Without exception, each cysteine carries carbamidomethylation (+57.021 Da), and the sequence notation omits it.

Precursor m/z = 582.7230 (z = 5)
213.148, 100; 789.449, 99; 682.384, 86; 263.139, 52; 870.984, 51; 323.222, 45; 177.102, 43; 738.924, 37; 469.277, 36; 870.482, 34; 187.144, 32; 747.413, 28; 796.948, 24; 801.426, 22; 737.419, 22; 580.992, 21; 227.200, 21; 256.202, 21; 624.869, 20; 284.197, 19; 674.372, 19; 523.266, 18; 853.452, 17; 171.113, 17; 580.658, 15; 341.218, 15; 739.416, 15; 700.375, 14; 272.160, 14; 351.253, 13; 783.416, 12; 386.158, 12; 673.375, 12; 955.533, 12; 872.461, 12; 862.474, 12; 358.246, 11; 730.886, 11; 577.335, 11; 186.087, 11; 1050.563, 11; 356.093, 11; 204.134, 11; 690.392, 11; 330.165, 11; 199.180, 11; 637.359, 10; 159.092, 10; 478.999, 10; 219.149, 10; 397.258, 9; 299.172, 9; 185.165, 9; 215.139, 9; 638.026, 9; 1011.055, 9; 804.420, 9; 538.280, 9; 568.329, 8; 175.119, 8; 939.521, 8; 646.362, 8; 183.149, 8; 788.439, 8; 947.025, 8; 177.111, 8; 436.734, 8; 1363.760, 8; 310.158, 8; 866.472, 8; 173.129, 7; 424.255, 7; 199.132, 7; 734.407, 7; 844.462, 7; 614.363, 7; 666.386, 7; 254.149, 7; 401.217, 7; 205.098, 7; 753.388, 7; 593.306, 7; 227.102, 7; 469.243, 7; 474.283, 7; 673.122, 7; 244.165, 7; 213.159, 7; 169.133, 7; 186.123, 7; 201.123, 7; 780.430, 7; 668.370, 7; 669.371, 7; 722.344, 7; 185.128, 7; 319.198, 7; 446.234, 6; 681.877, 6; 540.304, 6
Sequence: GFLRPETAQGIFVNFKRLLEFNQGK
Conf.: 99%
Other contenders: none in contention
PTMs: none | Formula: C135H209N37O35 | Calculated monoisotopic mass: 2908.5712 Da | Precursor mass error: +2.6 ppm | Explained intensity: 28% | Cleavages seen: 15 of 24 | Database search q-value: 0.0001 | Protein match: Glycine--tRNA ligase (GlyRS, Q9VUK8) | Position in protein: 326-350 | Measured neutral mass: 2908.579 Da
Interpreted peaks: 204.134 (y2); 446.234 (y4); 593.306 (y5); 722.344 (y6); 690.392 (y11++); 747.413 (y12++); 796.948 (y13++); 870.482 (y14++); 580.658 (y14+++); 955.533 (y16++); 637.359 (y16+++); 780.430 (y20+++); 205.098 (b2); 474.283 (b4); 700.375 (b6); 801.426 (b7); 401.217 (b7++); 872.461 (b8); 436.734 (b8++); 186.123 (y2-H2O); 681.877 (y11-NH3++); 788.439 (y13-NH3++); 947.025 (y16-NH3++); 1011.055 (y17-NH3++); 783.416 (b7-H2O); 177.102 (a2); 844.462 (a8); 299.172 (int. QGI); 580.992 (y14+++ iso1); 870.984 (y14++ iso1)

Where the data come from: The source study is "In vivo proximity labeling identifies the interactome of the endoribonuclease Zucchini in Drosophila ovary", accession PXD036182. Organism of origin: Drosophila melanogaster. TurboID proximity labeling in Drosophila ovaries was used to map the proximal proteome of the piRNA biogenesis endoribonuclease Zucchini (Zuc). Biotinylated peptides from ovaries expressing Zuc-TurboID were compared with a control TurboID construct, here a nuclear export signal (NES) TurboID. Sample conditions: material: ovary; genotype: transgenic Zucchini-TurboID; treatment: bait: Zucchini-TurboID; extract: streptavidin-enriched biotinylated peptides. Protease used: trypsin. Spectra from Orbitrap Eclipse, fragmentation method HCD.